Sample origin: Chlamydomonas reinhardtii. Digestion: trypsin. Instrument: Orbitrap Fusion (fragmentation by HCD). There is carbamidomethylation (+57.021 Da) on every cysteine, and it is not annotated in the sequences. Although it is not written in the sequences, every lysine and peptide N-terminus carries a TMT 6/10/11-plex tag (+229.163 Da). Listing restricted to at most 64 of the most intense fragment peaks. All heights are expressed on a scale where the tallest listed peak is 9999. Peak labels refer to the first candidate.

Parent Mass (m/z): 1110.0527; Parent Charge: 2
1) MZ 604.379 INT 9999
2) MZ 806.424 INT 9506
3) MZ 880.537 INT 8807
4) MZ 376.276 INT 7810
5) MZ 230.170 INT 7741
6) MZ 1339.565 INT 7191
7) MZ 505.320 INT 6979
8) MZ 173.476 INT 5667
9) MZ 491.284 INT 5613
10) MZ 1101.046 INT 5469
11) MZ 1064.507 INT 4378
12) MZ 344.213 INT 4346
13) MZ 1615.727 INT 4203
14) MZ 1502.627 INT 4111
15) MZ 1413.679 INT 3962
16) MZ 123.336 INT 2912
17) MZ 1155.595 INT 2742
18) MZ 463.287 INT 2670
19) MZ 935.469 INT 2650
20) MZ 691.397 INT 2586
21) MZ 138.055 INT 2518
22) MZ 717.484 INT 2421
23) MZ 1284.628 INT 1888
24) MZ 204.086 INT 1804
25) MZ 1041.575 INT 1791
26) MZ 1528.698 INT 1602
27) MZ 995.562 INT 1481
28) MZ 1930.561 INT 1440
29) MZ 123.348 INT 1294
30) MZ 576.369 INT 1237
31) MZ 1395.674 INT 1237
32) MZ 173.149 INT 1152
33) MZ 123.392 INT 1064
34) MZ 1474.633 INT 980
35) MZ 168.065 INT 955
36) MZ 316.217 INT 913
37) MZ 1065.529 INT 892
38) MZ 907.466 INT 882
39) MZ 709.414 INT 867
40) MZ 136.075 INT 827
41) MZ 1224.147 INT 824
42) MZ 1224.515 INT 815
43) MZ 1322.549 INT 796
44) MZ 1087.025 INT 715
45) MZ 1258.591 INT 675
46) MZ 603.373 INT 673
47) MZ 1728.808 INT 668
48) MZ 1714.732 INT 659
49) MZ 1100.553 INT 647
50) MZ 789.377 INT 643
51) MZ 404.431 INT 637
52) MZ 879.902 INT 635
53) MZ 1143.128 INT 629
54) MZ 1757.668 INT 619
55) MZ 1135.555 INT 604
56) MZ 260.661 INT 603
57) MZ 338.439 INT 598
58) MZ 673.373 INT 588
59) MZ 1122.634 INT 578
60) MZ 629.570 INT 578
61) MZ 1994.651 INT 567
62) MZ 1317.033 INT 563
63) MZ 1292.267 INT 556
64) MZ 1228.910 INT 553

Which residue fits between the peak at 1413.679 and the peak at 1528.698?
Spacing 115.019 -> aspartate (D), residue mass 115.027.

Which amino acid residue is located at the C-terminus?
K (lysine).

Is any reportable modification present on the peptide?
No modifications to list.

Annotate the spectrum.
604.379 = y3, 806.424 = b5, 880.537 = y5, 376.276 = y1, 230.170 = tag ion, 1339.565 = b9, 505.320 = y2, 491.284 = b2, 1101.046 = parent-H2O++, 1064.507 = b7, 344.213 = b1, 1615.727 = b11, 1502.627 = b10, 1413.679 = y9, 1155.595 = y7, 463.287 = a2, 935.469 = b6, 691.397 = b4, 1284.628 = y8, 1528.698 = y10, 995.562 = y6, 576.369 = a3, 1395.674 = y9-H2O, 1474.633 = a10, 316.217 = a1, 136.075 = immonium Y, 1322.549 = b9-NH3, 1728.808 = y12

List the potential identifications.
NFLSDEECDYIVEK
Chance of being right: 0.99
Runners-up: none close

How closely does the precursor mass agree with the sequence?
The m/z should be 1110.0507 in theory, so the error is +1.8 ppm.